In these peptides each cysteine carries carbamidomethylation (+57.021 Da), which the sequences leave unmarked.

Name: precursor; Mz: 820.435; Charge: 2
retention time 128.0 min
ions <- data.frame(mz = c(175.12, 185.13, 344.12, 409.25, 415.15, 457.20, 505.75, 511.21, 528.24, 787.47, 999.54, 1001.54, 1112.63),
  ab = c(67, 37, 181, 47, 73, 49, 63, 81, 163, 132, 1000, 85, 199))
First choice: IANNDIPDILEEKR (confidence 0.90)
Formula: C70H118N20O25
Monoisotopic mass: 1638.8577 Da
Intensity explained: 91%
Cleavages seen: 5 of 13
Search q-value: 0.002
Measured neutral mass: 1638.855 Da
Residues the ladder does not order: I1-A2, N3-D5, P7-D8, I9-K13
Identified fragments: {"175.12": "y1", "185.13": "b2", "344.12": "internal-NND", "415.15": "internal-ANND", "457.20": "internal-NNDI", "511.21": "b5-NH3", "528.24": "b5", "787.47": "y6", "999.54": "y8", "1112.63": "y9"}

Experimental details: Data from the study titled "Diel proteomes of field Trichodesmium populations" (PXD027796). Sample conditions: organism: Trichodesmium; material: colonies of mixed morphology; setting: open ocean surface, subtropical Atlantic; extract: SDS protein extract, tryptic digest. The protease here was trypsin. The instrument in this experiment was Q Exactive HF.